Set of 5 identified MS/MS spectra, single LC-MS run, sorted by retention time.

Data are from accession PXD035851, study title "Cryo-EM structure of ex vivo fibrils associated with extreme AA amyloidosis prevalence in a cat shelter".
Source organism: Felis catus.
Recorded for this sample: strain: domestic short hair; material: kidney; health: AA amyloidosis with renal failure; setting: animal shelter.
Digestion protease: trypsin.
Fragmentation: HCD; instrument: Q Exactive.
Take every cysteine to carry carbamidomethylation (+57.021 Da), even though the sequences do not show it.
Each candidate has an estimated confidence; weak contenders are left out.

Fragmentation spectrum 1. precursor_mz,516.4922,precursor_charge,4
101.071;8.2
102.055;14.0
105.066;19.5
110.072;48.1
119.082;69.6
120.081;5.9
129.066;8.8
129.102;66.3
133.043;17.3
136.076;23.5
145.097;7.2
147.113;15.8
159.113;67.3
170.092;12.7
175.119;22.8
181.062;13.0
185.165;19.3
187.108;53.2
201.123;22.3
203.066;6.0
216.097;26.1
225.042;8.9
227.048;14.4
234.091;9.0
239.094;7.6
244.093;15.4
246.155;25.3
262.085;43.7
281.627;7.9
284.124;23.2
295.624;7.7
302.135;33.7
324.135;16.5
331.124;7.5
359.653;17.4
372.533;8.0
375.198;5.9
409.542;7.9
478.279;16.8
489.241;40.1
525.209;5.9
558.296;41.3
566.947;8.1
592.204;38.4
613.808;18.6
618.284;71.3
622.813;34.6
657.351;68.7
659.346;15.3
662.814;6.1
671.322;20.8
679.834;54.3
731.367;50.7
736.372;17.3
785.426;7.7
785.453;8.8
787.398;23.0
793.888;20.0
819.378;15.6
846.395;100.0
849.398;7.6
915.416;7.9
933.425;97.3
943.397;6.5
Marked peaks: 657.35 is y5, 129.10 is y1-H2O, 679.83 is y11^2, 262.09 is b2, 558.30 is y9^2, 592.20 is b5, 622.81 is y10^2, 671.32 is y11-NH3^2, 793.89 is y13^2, 613.81 is y10-H2O^2, 736.37 is y12^2, 133.04 is imm(C(cam)), 478.28 is y8^2, 147.11 is y1, 102.06 is imm(E), 234.09 is a2, 785.45 is y6, 101.07 is imm(Q), 372.53 is y9^3, 849.40 is y14-NH3^2, 331.12 is SQD internal
Best candidate: TCSQDLNECGLKPRPCK, almost certain
Monoisotopic mass: 2061.9394 Da
Precursor error: +0.1 ppm
Bond coverage: 10 of 16

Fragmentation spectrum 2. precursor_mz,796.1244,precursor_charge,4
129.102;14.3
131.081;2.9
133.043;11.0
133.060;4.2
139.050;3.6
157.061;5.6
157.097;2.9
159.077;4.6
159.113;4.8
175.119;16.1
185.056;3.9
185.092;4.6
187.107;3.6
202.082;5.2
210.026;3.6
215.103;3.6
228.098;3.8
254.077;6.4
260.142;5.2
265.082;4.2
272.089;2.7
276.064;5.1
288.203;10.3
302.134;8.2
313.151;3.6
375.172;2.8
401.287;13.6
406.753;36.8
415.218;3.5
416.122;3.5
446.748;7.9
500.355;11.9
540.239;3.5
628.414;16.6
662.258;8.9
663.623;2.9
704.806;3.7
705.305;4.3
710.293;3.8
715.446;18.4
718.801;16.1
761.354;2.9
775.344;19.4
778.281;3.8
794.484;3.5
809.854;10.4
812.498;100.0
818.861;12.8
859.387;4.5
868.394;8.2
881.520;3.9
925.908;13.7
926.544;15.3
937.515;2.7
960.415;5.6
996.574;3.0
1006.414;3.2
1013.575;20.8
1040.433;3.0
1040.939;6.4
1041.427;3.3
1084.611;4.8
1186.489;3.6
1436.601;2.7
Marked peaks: 812.50 is y7, 406.75 is y7^2, 1013.58 is y9, 775.34 is b12^2, 715.45 is y6, 628.41 is y5, 175.12 is y1, 718.80 is b11^2, 926.54 is y8, 925.91 is b15^2, 401.29 is y3, 818.86 is b13^2, 500.36 is y4, 133.04 is imm(C(cam)), 809.85 is b13-H2O^2, 288.20 is y2, 662.26 is b10^2, 868.39 is b14^2, 302.13 is SVD internal, 1040.94 is b17-H2O^2 isotope, 260.14 is b2, 202.08 is SN internal, 276.06 is CD internal, 1084.61 is y10, 159.11 is SV-CO internal, 185.09 is PS internal, 159.08 is SA internal, 859.39 is b14-H2O^2, 710.29 is b11-NH3^2, 778.28 is b6, 215.10 is VD internal, 313.15 is PSQ internal, 187.11 is SV internal, 415.22 is LSVD internal, 794.48 is y7-H2O, 1040.43 is b17-H2O^2, 131.08 is SA-CO internal, 157.10 is PS-CO internal, 375.17 is b3, 1436.60 is b11
Best candidate: MKDQCDKCQEILSVDCSASNPSQVLLR, almost certain
Monoisotopic mass: 3180.4672 Da
Precursor error: +0.4 ppm
Bond coverage: 19 of 26

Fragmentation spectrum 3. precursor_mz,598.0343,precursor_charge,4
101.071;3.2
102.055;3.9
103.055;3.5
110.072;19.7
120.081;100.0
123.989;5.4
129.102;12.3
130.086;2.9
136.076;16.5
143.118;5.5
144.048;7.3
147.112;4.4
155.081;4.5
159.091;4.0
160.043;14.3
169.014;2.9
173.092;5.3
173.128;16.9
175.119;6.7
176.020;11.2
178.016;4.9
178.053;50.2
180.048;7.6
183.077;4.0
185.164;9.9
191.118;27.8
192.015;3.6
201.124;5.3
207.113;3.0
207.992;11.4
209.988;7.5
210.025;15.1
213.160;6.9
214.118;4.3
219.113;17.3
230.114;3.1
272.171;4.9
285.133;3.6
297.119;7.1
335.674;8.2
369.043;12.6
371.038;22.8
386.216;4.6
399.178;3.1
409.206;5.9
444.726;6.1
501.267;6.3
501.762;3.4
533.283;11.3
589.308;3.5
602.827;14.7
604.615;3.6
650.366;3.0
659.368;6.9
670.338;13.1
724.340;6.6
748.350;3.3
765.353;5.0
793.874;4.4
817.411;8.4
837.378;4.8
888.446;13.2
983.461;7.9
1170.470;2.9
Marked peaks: 120.08 is imm(F), 191.12 is a2, 110.07 is imm(H), 219.11 is b2, 888.45 is y7, 670.34 is y5, 533.28 is y4, 817.41 is y6, 335.67 is y5^2, 175.12 is y1, 724.34 is y19^3, 501.27 is y8^2, 444.73 is y7^2, 409.21 is y6^2, 765.35 is y13^2, 272.17 is y2, 837.38 is y15^2, 386.22 is y3, 155.08 is GP internal, 793.87 is y14^2, 214.12 is VN internal, 285.13 is FH internal, 399.18 is NFH internal
Best candidate: FAVNFHSGPSDNDIAFHFNPR, almost certain
Monoisotopic mass: 2388.1036 Da
Precursor error: +1.9 ppm
Bond coverage: 12 of 20

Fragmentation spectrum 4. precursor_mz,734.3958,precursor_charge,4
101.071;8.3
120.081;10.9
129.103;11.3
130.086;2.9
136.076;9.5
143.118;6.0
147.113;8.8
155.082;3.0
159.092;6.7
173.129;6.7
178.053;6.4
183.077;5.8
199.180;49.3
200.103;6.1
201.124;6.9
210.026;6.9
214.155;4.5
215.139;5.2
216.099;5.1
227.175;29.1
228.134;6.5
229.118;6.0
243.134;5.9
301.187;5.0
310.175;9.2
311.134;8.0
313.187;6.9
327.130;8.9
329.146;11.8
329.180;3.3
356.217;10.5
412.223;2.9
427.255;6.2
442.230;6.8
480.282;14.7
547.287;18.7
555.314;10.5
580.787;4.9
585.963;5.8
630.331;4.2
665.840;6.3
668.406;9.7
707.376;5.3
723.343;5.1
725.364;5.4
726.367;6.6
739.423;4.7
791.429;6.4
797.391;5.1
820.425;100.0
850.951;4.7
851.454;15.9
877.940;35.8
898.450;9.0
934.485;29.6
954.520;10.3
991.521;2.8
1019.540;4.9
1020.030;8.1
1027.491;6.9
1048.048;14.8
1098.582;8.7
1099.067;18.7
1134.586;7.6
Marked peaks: 820.43 is y14^2, 199.18 is a2, 877.94 is y15^2, 934.49 is y16^2, 227.18 is b2, 547.29 is y14^3, 1048.05 is y19^2, 480.28 is y4, 329.15 is EAQ internal, 129.10 is y1-H2O, 555.31 is b5, 356.22 is b3, 954.52 is b10, 668.41 is b6, 136.08 is imm(Y), 310.18 is y2, 147.11 is y1, 1098.58 is y20^2, 101.07 is imm(Q), 311.13 is EAQ-H2O internal, 313.19 is AQI internal, 201.12 is ID-CO internal, 442.23 is LEAQ internal, 228.13 is GGI internal, 791.43 is y7, 427.26 is b4, 200.10 is AQ internal, 229.12 is ID internal, 243.13 is LE internal, 707.38 is y12^2, 215.14 is LE-CO internal, 216.10 is TGG internal, 1019.54 is y18^2, 329.18 is TGGI internal, 130.09 is y1-NH3
Best candidate: LLEAQIATGGIIDPEESHRLPVDVAYK, almost certain
Monoisotopic mass: 2933.5498 Da
Precursor error: +1.4 ppm
Bond coverage: 17 of 26

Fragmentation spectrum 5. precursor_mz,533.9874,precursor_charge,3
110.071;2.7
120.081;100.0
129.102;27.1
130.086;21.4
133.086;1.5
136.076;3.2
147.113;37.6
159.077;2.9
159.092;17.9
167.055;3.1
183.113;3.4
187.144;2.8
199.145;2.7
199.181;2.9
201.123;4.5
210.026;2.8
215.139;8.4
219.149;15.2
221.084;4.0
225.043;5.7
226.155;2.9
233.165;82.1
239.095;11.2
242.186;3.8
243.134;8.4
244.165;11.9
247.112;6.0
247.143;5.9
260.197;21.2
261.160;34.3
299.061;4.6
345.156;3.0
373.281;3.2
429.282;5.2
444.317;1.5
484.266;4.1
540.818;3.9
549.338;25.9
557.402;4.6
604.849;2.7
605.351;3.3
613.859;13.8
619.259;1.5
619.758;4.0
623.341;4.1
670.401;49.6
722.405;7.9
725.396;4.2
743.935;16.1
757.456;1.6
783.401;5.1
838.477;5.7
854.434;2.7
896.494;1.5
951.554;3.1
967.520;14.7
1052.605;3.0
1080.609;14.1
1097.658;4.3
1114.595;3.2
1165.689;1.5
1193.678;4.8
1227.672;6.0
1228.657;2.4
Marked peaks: 120.08 is imm(F), 233.17 is a2, 670.40 is y12^2, 147.11 is y1, 261.16 is b2, 129.10 is y1-H2O, 549.34 is y10^2, 130.09 is y1-NH3, 260.20 is y2, 743.94 is y13^2, 613.86 is y11^2, 243.13 is LE internal, 215.14 is LE-CO internal, 1227.67 is b11, 557.40 is y5, 1097.66 is y10, 540.82 is y10-NH3^2, 242.19 is y2-H2O, 605.35 is y11-NH3^2, 373.28 is y3, 187.14 is y3^2, 604.85 is y11-H2O^2, 444.32 is y4
Best candidate: LFLEPTRADIALLK, almost certain
Monoisotopic mass: 1598.9396 Da
Precursor error: +0.5 ppm
Bond coverage: 9 of 13